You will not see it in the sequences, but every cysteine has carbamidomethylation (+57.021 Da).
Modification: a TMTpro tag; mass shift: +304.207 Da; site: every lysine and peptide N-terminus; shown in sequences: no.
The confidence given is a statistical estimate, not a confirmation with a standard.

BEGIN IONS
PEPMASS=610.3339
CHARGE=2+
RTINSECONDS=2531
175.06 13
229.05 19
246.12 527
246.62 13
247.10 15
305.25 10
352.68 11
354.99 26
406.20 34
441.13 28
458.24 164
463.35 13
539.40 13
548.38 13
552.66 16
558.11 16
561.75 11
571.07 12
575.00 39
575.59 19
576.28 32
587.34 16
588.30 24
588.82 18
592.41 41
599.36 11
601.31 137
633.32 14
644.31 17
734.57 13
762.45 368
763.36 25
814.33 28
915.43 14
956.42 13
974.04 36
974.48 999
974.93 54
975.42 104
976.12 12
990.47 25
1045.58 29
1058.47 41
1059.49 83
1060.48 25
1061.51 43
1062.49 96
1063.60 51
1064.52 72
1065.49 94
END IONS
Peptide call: TGLGEPDAR
Certainty: almost certain
PTMs: only the fixed ones | Molecular formula: C45[13C]7H87N13[15N]2O18 | Share of listed intensity explained: 68% | Backbone bonds with an ion: 6 of 8 | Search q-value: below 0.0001 | Protein's organism: Streptomyces formicae | Measured neutral mass: 1218.653 Da
Annotated peaks: 175.06 = y1; 246.12 = y2; 406.20 = b1; 441.13 = y4-NH3; 458.24 = y4; 576.28 = b3; 601.31 = parent-H2O++; 633.32 = b4; 762.45 = b5; 763.36 = b5 M+1; 814.33 = y8; 974.48 = b7; 1045.58 = b8

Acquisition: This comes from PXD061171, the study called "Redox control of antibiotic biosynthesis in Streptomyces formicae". In terms of species, the sample is from Streptomyces formicae. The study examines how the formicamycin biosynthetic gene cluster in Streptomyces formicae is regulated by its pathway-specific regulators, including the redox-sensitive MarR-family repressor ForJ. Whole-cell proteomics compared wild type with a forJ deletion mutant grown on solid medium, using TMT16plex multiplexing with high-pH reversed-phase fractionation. Conditions of this sample: material: whole-cell biomass; medium: SFM agar; time: 5 days growth. The protease used was trypsin. Data were collected with CID fragmentation on Orbitrap Eclipse. Fragment tolerance: 0.5 m/z.